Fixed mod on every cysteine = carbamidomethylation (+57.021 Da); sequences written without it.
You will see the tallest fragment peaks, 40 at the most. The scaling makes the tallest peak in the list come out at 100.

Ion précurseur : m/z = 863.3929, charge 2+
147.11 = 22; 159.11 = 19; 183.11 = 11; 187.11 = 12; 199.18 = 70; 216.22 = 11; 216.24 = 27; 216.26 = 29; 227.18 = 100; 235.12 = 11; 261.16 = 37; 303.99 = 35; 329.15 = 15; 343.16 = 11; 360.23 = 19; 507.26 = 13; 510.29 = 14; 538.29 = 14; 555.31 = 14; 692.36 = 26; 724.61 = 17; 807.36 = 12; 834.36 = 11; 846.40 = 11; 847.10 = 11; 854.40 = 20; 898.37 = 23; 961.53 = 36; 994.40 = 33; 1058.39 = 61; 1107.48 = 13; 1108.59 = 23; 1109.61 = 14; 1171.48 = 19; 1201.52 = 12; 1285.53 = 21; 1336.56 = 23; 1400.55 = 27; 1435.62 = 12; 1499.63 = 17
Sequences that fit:
#1 ILVDNLCDM(ox)EM(ox)VNK (prob. 99%)
Calculated mass: 1724.7783 Da | Precursor mass error: -4.1 ppm | Share of listed intensity explained: 65% | Bonds covered: 10 of 13 | Protein: Protein phosphatase 1 regulatory subunit (PPP1R12A, A0A3Q1MLL6) | Protein positions: 250-263 | Order not fixed by the main ion series: D8-E10
Fragment matches: 227.18 = b2 | 199.18 = a2 | 1058.39 = y8 | 261.16 = y2 | 994.40 = y8-CH4SO | 1400.55 = y11 | 1336.56 = y11-CH4SO | 898.37 = y7 | 147.11 = y1 | 1285.53 = y10 | 854.40 = parent-H2O++ | 1171.48 = y9 | 360.23 = y3 | 1499.63 = y12 | 329.15 = VDN internal | 538.29 = b5-NH3 | 555.31 = b5 | 507.26 = y4 | 1107.48 = y9-CH4SO | 1201.52 = b10-H2O | 1435.62 = y12-CH4SO | 343.16 = DNL internal

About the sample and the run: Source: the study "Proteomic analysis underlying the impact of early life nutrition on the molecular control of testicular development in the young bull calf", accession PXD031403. Source organism: Bos taurus. Sample details: material: testes parenchyma. Protein cleavage by trypsin. Fragment spectra were generated by HCD and measured on Q Exactive.